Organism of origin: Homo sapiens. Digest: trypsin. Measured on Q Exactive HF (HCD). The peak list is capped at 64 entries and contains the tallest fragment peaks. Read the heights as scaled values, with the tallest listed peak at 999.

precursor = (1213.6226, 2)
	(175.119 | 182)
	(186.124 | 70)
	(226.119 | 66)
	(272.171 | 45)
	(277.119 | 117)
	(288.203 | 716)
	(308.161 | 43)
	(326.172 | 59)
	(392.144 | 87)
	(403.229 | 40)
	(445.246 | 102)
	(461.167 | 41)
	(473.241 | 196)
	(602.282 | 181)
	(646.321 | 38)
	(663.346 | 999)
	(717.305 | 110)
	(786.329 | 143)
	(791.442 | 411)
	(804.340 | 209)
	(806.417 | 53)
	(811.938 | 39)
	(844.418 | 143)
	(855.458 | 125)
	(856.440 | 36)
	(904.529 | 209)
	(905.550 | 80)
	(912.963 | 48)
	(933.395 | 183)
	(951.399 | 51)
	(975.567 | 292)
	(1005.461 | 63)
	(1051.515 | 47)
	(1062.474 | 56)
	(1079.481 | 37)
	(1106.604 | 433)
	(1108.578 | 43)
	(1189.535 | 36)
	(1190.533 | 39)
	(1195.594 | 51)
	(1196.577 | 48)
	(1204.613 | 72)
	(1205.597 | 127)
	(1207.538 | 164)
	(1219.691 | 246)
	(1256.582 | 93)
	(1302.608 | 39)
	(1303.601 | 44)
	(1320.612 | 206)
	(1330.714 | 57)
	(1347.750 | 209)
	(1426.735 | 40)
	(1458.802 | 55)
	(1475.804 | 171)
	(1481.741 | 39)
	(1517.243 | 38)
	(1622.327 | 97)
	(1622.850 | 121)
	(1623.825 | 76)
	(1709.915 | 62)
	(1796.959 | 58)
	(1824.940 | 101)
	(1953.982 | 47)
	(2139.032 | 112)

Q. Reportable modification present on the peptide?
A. Yes, the peptide bears cyclisation to pyroglutamate on the N-terminus.

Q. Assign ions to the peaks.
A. 175.119 [y1], 277.119 [FE internal], 288.203 [y2], 308.161 [b3-H2O], 326.172 [b3], 392.144 [FED internal], 403.229 [y3], 445.246 [a4], 473.241 [b4], 602.282 [b5], 646.321 [y5-NH3], 663.346 [y5], 717.305 [b6], 786.329 [b7-H2O], 791.442 [y6], 804.340 [b7], 811.938 [y13 2+], 855.458 [y14 2+], 904.529 [y7], 912.963 [y15 2+], 933.395 [b8-H2O], 951.399 [b8], 975.567 [y8], 1079.481 [b9], 1106.604 [y9], 1189.535 [b10-H2O], 1190.533 [b10-H2O isotope], 1204.613 [parent-H2O 2+], 1207.538 [b10], 1219.691 [y10], 1302.608 [b11-H2O], 1303.601 [b11-NH3], 1320.612 [b11], 1330.714 [y11-NH3], 1347.750 [y11], 1458.802 [y12-NH3], 1475.804 [y12], 1622.850 [y13], 1709.915 [y14], 1824.940 [y15], 1953.982 [y16], 2139.032 [b18]

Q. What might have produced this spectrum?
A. (-17.03)-QTLFEDSFQQIMALKPYDLR, probability 90%

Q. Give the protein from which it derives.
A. NEDD4-like E3 ubiquitin-protein ligase WWP1 (WWP1, Q9H0M0), residues 574 to 593.

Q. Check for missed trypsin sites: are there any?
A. No site was missed.

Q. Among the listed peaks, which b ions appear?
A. b3, b4, b5, b6, b7, b8, b9, b10, b11 and b18.